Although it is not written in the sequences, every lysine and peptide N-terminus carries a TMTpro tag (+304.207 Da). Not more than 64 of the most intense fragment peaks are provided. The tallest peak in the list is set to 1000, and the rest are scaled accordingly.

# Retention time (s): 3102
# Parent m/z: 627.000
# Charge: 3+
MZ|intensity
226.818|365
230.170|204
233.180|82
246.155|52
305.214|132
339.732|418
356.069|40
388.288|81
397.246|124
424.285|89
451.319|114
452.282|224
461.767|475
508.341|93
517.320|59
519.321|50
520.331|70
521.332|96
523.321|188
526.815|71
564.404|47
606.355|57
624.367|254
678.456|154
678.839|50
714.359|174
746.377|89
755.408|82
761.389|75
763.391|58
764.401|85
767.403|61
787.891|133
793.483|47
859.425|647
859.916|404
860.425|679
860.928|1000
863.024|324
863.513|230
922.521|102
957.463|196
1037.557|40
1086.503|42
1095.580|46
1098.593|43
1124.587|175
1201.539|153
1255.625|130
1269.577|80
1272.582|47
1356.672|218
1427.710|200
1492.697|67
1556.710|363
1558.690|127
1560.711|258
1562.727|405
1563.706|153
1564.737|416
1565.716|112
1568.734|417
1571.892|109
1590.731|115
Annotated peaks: y2 at 246.155, y3 at 678.456, y3++ at 339.732, y4 at 793.483, y4++ at 397.246, y5 at 922.521, y5++ at 461.767, y6 at 1037.557, y7 at 1124.587, y8 at 1255.625, y9 at 1356.672, y9++ at 678.839, y10 at 1427.710, y10++ at 714.359, b1 at 452.282, b2 at 523.321, b3 at 624.367, b4 at 755.408, b6 at 957.463, b7 at 1086.503, b8 at 1201.539, b3-H2O at 606.355, a1 at 424.285, tag ion at 305.214
Candidate sequences:
#1 FATMSDEDKAR: firm, 99%
Modifications: only the fixed ones | Calculated monoisotopic mass: 1877.9802 Da | Matched intensity: 32% | Observed mass: 1877.978 Da | Residues the ladder does not order: A10-R11

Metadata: The proteins underwent trypsin digestion. Spectrometer: Orbitrap Fusion Lumos.